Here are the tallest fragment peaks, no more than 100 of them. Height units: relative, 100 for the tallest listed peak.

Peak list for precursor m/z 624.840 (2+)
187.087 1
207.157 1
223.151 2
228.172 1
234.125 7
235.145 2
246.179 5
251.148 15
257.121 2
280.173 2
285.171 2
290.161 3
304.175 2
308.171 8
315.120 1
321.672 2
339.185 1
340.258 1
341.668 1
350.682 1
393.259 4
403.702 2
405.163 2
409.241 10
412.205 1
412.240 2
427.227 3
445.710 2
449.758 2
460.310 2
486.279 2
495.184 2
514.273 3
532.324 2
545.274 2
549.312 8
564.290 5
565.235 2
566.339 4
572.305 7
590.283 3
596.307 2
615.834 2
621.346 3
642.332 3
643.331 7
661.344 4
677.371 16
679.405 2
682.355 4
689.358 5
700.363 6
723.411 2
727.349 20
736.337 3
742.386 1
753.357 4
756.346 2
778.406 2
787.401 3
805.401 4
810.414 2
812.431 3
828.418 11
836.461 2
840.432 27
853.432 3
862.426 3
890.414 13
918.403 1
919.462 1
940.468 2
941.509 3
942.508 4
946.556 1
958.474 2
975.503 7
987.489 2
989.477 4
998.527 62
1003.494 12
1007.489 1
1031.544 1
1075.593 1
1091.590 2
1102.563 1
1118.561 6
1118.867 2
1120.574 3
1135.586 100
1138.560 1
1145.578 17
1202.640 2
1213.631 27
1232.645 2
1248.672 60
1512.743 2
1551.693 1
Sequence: LHGLQQYYVK, 99%
Modified residues: none
Calculated monoisotopic mass: 1247.6663 Da
Explained intensity: 62%
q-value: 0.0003
Precursor neutral mass: 1247.665 Da
Cleavage: one end was not made by the enzyme
Stretches of unproven order: none
Peaks accounted for: 223.151 a(2) | 246.179 y(2) | 251.148 b(2) | 257.121 QQ internal | 280.173 a(3) | 290.161 b(3)-H2O | 308.171 b(3) | 339.185 b(6)++ | 350.682 y(5)++ | 409.241 y(3) | 412.205 b(7)-NH3++ | 427.227 GLQQ internal | 549.312 b(5) | 572.305 y(4) | 615.834 prec-H2O++ | 677.371 b(6) | 700.363 y(5) | 828.418 y(6) | 840.432 b(7) | 941.509 y(7) | 942.508 y(7) isotope | 975.503 a(8) | 998.527 y(8) | 1003.494 b(8) | 1102.563 b(9) | 1118.561 y(9)-NH3 | 1135.586 y(9) | 1248.672 prec

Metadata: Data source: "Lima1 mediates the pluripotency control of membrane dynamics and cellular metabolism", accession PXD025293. Taxonomy: Mus musculus. Experimental condition: treatment: proximity-dependent biotinylation of Lima1 interactors; extract: anti-biotin antibody enrichment of biotinylated peptides. Protease: trypsin. Spectra were acquired on timsTOF Pro. Multiply charged fragments may be listed at their singly charged m/z, since the data were charge-deconvoluted.